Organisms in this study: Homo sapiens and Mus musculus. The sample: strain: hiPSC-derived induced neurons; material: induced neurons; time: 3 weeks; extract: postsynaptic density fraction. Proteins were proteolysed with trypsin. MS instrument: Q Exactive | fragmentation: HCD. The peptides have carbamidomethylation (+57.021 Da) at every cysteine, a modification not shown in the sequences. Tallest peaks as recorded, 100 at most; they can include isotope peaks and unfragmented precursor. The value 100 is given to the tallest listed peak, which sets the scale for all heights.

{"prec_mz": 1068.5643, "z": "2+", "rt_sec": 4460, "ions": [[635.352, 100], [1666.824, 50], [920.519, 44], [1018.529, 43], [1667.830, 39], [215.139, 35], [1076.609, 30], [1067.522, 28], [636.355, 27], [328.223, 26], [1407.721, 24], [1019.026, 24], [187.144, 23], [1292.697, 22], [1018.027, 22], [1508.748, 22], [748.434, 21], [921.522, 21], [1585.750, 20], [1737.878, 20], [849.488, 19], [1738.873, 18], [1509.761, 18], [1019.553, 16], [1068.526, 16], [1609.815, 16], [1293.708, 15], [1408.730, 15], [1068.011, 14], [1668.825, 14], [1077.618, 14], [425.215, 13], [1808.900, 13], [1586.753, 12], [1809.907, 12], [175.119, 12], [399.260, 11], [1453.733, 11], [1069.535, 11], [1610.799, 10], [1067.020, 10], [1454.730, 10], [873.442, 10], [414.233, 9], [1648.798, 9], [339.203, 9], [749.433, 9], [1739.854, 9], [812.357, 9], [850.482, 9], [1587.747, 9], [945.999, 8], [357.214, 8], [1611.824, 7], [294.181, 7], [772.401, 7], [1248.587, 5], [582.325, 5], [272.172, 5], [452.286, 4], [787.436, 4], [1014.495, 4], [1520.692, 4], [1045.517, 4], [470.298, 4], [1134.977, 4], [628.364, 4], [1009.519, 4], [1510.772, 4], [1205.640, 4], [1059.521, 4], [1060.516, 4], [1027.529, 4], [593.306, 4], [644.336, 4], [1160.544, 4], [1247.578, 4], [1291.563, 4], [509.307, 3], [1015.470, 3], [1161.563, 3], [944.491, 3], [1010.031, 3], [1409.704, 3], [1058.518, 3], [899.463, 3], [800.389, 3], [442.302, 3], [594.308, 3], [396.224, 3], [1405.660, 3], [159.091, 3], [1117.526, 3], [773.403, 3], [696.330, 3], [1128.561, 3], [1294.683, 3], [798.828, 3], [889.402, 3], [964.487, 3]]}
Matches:
1) TLLAAGTTDSEGVATLPLSYR - 99%
Modified residues: none
Theoretical neutral mass: 2135.1110 Da
Intensity explained: 69%
Cleavages seen: 18 of 20
Neutral mass: 2135.114 Da
Residues the ladder does not order: P17-L18, S19-Y20
Peak assignments: y1 at 175.119; a2 at 187.144; b2 at 215.139; b3 at 328.223; b4 at 399.260; y3 at 425.215; a5 at 442.302; b5-H2O at 452.286; b5 at 470.298; b6-H2O at 509.307; b7 at 628.364; y5 at 635.352; y5 13C at 636.355; y6 at 748.434; y6 13C at 749.433; y7 at 849.488; y8 at 920.519; y8 13C at 921.522; y20-NH3++ at 1009.519; y20++ at 1018.027; y20++ 13C at 1018.529; y20++ 13C2 at 1019.026; y10 at 1076.609; y10 13C at 1077.618; b12 at 1117.526; y11 at 1205.640; y12 at 1292.697; y12 13C at 1293.708; y13 at 1407.721; y13 13C at 1408.730; y14 at 1508.748; y14 13C at 1509.761; y14 13C2 at 1510.772; y15 at 1609.815; y16-H2O at 1648.798; y16 at 1666.824; y16 13C at 1667.830; y16 13C2 at 1668.825; y17 at 1737.878; y17 13C at 1738.873; y18 at 1808.900; y18 13C at 1809.907